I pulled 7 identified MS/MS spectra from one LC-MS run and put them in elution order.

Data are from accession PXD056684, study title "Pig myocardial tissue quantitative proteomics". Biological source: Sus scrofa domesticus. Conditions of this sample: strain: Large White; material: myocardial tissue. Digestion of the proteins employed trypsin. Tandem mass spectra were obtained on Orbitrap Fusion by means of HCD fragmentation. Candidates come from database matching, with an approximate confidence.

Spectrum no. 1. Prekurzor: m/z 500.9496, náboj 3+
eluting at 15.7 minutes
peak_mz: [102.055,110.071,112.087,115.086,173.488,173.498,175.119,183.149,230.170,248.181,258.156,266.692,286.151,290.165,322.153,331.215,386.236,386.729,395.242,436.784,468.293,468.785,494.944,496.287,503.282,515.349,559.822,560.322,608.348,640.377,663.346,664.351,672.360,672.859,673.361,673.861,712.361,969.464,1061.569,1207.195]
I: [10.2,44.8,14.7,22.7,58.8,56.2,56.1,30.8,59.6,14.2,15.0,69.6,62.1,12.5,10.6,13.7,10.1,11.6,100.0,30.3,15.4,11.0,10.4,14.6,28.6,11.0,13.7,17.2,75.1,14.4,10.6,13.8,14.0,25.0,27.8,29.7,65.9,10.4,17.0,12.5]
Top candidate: (ac)-SRPLTDQEK(tmt)R, 0.99
Error: +0.7 ppm; Backbone bonds with an ion: 7 of 9; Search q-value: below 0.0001
Peak identities: 175.12 y1 | 266.69 y2++ | 331.22 y3++ | 395.24 y4++ | 503.28 y6++ | 559.82 y7++ | 608.35 y8++ | 286.15 b2 | 496.29 b4 | 712.36 b6 | 969.46 b8 | 515.35 y2-NH3 | 386.24 y4-H2O++ | 386.73 y4-NH3++ | 290.17 b5-H2O++ | 102.06 a1 | 258.16 a2 | 468.29 a4 | 494.94 precursor-H2O+++ | 112.09 R-NH3 immonium | 230.17 intact tag | 560.32 y7++ isotope

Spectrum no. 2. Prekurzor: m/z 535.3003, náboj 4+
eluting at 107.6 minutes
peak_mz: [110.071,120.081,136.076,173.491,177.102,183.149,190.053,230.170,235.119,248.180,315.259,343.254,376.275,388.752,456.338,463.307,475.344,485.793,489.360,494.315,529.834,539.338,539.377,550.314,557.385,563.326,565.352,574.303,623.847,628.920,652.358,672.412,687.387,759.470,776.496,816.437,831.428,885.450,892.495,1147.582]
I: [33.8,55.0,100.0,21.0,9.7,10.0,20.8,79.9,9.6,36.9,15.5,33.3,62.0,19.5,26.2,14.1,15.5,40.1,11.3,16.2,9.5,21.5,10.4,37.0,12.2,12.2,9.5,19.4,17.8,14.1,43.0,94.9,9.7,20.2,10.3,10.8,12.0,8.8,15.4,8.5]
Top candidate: (tmt)-ILTDYGFEGHPFRK(tmt), 0.99
Error: -0.2 ppm; Backbone bonds with an ion: 10 of 13; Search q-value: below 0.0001
Peak identities: 376.28 y1 | 776.50 y4 | 388.75 y4++ | 485.79 y6++ | 550.31 y7++ | 623.85 y8++ | 652.36 y9++ | 343.25 b1 | 456.34 b2 | 557.39 b3 | 672.41 b4 | 892.50 b6 | 759.47 y4-NH3 | 539.38 b3-H2O | 315.26 a1 | 235.12 HP internal | 110.07 H immonium | 120.08 F immonium | 136.08 Y immonium | 230.17 intact tag

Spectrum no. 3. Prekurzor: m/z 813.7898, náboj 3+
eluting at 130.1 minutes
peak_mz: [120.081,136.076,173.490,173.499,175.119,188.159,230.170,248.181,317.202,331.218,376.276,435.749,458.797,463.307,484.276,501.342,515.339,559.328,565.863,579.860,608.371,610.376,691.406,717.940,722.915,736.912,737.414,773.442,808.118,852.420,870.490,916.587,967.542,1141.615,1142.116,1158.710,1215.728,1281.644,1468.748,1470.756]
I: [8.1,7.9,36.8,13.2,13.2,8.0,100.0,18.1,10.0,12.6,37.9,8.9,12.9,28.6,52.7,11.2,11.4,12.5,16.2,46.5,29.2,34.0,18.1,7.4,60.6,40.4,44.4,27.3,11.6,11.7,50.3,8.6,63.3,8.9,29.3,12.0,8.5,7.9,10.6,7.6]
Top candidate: (tmt)-SLEK(tmt)LEGPC(cam)PPYFSK(tmt), 0.99
Error: -0.5 ppm; Backbone bonds with an ion: 12 of 14; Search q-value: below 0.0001
Peak identities: 376.28 y1 | 463.31 y2 | 610.38 y3 | 773.44 y4 | 870.49 y5 | 435.75 y5++ | 967.54 y6 | 484.28 y6++ | 1281.64 y9 | 317.20 b1 | 559.33 b3 | 916.59 b4 | 458.80 b4++ | 515.34 b5++ | 1158.71 b6 | 579.86 b6++ | 1215.73 b7 | 608.37 b7++ | 736.91 b9++ | 808.12 precursor-NH3+++ | 120.08 F immonium | 136.08 Y immonium | 230.17 intact tag | 737.41 b9++ isotope

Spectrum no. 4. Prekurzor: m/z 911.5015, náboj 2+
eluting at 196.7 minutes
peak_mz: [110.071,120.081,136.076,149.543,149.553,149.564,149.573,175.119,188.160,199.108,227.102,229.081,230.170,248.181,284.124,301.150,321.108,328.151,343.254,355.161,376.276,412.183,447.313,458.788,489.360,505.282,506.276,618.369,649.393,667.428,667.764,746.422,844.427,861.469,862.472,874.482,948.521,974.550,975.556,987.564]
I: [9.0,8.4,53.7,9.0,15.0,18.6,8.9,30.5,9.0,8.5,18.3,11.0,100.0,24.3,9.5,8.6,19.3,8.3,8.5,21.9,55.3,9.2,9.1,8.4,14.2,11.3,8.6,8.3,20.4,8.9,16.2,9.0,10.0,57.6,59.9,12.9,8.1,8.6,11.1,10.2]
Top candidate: (tmt)-SSTLQQLISETMVR, 0.90
Error: +0.9 ppm; Backbone bonds with an ion: 7 of 13; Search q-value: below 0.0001
Peak identities: 175.12 y1 | 506.28 y4 | 948.52 y8 | 505.28 b3 | 618.37 b4 | 746.42 b5 | 874.48 b6 | 987.56 b7 | 230.17 intact tag

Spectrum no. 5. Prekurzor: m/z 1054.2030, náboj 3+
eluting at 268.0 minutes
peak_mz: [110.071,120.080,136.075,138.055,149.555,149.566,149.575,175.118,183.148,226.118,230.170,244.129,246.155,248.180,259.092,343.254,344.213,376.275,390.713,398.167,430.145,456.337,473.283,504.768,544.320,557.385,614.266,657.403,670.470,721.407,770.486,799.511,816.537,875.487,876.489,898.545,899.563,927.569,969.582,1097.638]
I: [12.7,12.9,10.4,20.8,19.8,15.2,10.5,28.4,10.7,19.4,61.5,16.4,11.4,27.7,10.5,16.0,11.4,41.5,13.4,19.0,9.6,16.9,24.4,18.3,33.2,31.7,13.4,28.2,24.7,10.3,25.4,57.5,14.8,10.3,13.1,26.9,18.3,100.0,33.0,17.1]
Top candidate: (tmt)-LLTLEQPQGDSMMTC(cam)EQAQLLANLAR, 0.99
Error: -1.8 ppm; Backbone bonds with an ion: 15 of 25; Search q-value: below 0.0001
Peak identities: 175.12 y1 | 246.16 y2 | 473.28 y4 | 544.32 y5 | 657.40 y6 | 770.49 y7 | 898.55 y8 | 969.58 y9 | 1097.64 y10 | 343.25 b1 | 456.34 b2 | 557.39 b3 | 670.47 b4 | 799.51 b5 | 927.57 b6 | 226.12 QP internal | 398.17 PQGD internal | 230.17 intact tag

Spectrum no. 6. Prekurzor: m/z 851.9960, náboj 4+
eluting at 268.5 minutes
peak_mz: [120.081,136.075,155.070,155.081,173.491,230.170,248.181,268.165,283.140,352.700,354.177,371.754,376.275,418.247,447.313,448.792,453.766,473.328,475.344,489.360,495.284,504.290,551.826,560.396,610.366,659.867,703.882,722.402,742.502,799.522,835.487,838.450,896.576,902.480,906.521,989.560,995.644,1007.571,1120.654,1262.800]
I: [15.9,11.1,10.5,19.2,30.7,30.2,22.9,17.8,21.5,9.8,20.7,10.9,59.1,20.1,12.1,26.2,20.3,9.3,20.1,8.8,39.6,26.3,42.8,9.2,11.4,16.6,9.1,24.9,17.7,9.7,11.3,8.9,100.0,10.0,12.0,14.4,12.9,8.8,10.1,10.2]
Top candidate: (tmt)-GPPPSGIATLVSGIAGGGAPGQAPGIVPGPGLVK(tmt), 0.90
Error: -1.4 ppm; Backbone bonds with an ion: 12 of 33; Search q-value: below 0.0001
Peak identities: 376.28 y1 | 475.34 y2 | 742.50 y5 | 371.75 y5++ | 799.52 y6 | 896.58 y7 | 448.79 y7++ | 995.64 y8 | 1262.80 y11 | 722.40 b6 | 835.49 b7 | 906.52 b8 | 1007.57 b9 | 1120.65 b10 | 989.56 b9-H2O | 155.08 PG internal | 268.17 PGI internal | 283.14 PGQ internal | 354.18 APGQ internal | 230.17 intact tag

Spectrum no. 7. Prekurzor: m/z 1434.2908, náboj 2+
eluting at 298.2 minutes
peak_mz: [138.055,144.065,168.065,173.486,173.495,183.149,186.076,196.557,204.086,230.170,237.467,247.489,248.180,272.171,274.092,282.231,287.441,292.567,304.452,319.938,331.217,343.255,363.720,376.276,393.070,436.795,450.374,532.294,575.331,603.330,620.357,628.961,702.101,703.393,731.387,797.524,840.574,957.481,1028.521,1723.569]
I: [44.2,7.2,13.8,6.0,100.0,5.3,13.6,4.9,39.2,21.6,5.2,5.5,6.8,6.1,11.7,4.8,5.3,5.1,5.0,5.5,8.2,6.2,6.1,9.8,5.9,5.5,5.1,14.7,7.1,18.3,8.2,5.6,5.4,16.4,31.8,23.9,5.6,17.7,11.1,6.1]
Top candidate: (tmt)-TGGSAQPEAPYSGPSLLIDSLVLLPR, 0.90
Error: +1.0 ppm; Backbone bonds with an ion: 8 of 25; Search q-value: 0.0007
Peak identities: 272.17 y2 | 797.52 y7 | 331.22 b1 | 532.29 b4 | 603.33 b5 | 731.39 b6 | 957.48 b8 | 1028.52 b9 | 575.33 a5 | 703.39 a6 | 230.17 intact tag